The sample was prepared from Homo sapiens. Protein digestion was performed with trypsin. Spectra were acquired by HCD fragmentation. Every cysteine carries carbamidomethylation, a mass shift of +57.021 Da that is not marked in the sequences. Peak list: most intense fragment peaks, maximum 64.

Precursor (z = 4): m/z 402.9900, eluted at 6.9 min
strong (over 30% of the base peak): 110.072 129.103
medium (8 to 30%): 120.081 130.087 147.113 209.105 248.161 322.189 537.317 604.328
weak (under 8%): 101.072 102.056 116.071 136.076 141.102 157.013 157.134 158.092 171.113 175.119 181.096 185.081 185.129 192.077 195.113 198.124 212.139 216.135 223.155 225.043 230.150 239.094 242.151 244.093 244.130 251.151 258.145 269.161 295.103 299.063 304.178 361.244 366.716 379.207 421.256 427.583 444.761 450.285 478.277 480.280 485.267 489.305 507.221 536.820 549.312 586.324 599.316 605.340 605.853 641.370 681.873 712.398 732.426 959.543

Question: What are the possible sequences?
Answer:
1. SKIAHLAGVKDQLTK [99%]

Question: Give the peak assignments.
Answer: {"y1-H2O": 129.103, "imm. H": 110.072, "y1-NH3": 130.087, "y1": 147.113, "b5": 537.317, "int. IAH": 322.189, "y5": 604.328, "y2": 248.161, "y6": 732.426, "y9++": 480.280, "y3": 361.244, "b2": 216.135, "y12+++": 427.583, "y5-H2O": 586.324, "b5++": 269.161, "y8++": 444.761, "y10++": 536.820, "int. LAG": 242.151, "y4": 489.305, "int. KIAH": 450.285, "y6++": 366.716, "imm. Q": 101.072, "y2-H2O": 230.150, "b2-H2O": 198.124, "int. HLAG": 379.207, "y2-NH3++": 116.071}

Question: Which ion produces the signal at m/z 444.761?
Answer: The peak at m/z 444.761 is y8++: the last 8 residues (GVKDQLTK), charge 2+.

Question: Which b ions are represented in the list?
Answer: b2 and b5.

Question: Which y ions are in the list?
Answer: y1, y2, y3, y4, y5, y6, y8, y9, y10 and y12.